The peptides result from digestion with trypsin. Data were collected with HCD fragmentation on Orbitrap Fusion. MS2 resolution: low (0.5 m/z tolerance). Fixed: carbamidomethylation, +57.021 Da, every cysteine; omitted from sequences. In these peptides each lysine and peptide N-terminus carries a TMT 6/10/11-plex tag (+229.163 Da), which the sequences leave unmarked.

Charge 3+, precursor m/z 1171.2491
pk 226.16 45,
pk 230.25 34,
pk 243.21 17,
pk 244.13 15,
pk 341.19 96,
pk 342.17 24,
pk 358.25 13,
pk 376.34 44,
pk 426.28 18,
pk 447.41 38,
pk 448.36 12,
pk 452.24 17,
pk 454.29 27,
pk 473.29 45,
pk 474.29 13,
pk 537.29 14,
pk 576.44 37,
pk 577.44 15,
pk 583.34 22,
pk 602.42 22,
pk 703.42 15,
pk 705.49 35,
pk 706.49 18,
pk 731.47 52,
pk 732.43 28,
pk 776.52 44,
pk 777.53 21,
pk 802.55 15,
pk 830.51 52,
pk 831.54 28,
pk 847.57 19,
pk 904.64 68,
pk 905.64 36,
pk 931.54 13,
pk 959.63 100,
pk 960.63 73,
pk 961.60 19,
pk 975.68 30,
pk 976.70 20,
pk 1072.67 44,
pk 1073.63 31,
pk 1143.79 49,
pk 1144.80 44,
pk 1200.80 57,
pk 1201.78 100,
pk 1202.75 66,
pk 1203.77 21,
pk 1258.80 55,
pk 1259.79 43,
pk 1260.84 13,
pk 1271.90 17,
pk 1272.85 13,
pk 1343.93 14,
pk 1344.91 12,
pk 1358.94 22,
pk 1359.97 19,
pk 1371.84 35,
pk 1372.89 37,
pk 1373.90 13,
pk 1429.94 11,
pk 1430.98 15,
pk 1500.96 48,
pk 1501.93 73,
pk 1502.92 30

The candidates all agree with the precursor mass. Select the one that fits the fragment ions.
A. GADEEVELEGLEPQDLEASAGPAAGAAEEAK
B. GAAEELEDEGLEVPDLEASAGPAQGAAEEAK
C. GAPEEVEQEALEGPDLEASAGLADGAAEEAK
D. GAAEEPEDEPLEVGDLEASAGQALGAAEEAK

Candidate A.

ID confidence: 99%
Fragment ions: 358.25 b2 or y1-H2O, 376.34 y1, 447.41 y2, 448.36 y2 isotope, 473.29 b3, 474.29 b3 isotope, 576.44 y3, 577.44 y3 isotope, 602.42 b4, 705.49 y4, 706.49 y4 isotope, 731.47 b5, 732.43 b5 isotope, 776.52 y5, 777.53 y5 isotope, 802.55 a6, 830.51 b6, 831.54 b6 isotope, 847.57 y6, 904.64 y7, 905.64 y7 isotope, 931.54 a7, 959.63 b7, 960.63 b7 isotope, 975.68 y8, 976.70 y8 isotope, 1072.67 b8, 1073.63 b8 isotope, 1143.79 y10, 1144.80 y10 isotope, 1200.80 y11, 1201.78 b9, 1202.75 b9 isotope, 1258.80 b10, 1259.79 b10 isotope, 1271.90 y12, 1272.85 y12 isotope, 1358.94 y13, 1359.97 y13 isotope, 1371.84 b11, 1372.89 b11 isotope, 1429.94 y14, 1500.96 b12